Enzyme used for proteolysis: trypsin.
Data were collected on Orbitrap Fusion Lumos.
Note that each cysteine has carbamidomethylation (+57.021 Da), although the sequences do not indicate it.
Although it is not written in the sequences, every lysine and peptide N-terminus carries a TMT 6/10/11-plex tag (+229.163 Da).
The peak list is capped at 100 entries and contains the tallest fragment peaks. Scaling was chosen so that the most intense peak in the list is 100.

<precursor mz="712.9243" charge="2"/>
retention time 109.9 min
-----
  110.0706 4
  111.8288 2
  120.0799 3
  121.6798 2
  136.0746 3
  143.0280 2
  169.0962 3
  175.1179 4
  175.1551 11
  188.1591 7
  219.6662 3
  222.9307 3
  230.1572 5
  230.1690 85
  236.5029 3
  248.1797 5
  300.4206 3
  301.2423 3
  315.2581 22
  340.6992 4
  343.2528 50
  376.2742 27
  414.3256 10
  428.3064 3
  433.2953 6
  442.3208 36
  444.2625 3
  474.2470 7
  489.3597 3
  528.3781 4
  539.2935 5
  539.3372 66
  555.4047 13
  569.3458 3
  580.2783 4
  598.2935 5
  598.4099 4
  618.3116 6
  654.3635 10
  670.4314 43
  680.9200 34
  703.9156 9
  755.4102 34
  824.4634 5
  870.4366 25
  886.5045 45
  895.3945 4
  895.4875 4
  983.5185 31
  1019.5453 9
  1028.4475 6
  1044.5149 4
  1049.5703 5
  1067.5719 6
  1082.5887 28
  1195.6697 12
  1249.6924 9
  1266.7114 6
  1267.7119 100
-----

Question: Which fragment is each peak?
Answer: 376.27 y1 +K | 539.34 y2 +Y | 654.36 y3 +D | 755.41 y4 +T | 870.44 y5 +D | 983.52 y6 +L | 1082.59 y7 +V | 343.25 b1 +L | 442.32 b2 +V | 555.40 b3 +L | 670.43 b4 +D | 886.50 b6 +TD | 1049.57 b7 +Y | 315.26 a1 | 414.33 a2 | 703.92 precursor-H2O²⁺ | 136.07 immonium Y | 230.17 intact tag

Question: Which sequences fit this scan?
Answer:
- LVLDTDYK: very high

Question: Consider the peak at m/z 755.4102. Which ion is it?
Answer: For m/z 755.4102, the assignment is y4: the last 4 residues (TDYK), charge 1+.

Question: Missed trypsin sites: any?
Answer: Zero.

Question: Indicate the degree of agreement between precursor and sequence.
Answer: A theoretical m/z of 712.9237 puts the error at +0.9 ppm.